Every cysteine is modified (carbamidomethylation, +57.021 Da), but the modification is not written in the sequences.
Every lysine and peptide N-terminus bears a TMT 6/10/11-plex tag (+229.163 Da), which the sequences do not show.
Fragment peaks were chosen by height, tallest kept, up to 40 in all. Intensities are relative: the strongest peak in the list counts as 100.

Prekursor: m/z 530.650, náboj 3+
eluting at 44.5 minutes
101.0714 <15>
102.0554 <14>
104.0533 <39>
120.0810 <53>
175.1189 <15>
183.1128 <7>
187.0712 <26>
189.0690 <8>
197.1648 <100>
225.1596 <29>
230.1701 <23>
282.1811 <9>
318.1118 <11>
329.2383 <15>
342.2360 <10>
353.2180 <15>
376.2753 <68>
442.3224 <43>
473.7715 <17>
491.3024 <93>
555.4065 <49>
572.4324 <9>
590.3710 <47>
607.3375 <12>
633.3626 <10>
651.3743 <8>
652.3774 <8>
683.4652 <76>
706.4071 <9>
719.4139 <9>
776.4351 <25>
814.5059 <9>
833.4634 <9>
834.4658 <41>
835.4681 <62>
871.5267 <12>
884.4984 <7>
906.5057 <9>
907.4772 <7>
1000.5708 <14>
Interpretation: VLLQMGEVDK
Estimated confidence: almost certain, 99%
Alternatives: none
PTMs: only the fixed ones; Monoisotopic mass: 1588.9264 Da; Share of listed intensity explained: 58%; Bonds covered: 9 of 9; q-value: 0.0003; Protein: Tetratricopeptide repeat protein (DQK91_19610, A0A6P1ZFD9); Position in protein: 103-112; Taxon: Oceanidesulfovibrio marinus; Observed mass: 1588.928 Da
Marked peaks: 376.2753 (y1+) | 491.3024 (y2+) | 590.3710 (y3+) | 719.4139 (y4+) | 776.4351 (y5+) | 907.4772 (y6+) | 329.2383 (b1+) | 442.3224 (b2+) | 555.4065 (b3+) | 683.4652 (b4+) | 814.5059 (b5+) | 871.5267 (b6+) | 1000.5708 (b7+) | 187.0712 (internal GE) | 189.0690 (internal MG) | 318.1118 (internal MGE) | 101.0714 (Imm-Q) | 102.0554 (Imm-E) | 104.0533 (Imm-M) | 230.1701 (whole tag)

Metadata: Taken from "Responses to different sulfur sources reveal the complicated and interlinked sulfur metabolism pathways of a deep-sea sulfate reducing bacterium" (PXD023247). Derived from Oceanidesulfovibrio marinus. Recorded for this sample: run type: fraction series; strain: CS1; material: cells. The proteins underwent trypsin digestion. Spectra were acquired by HCD fragmentation; the instrument was Q Exactive Plus.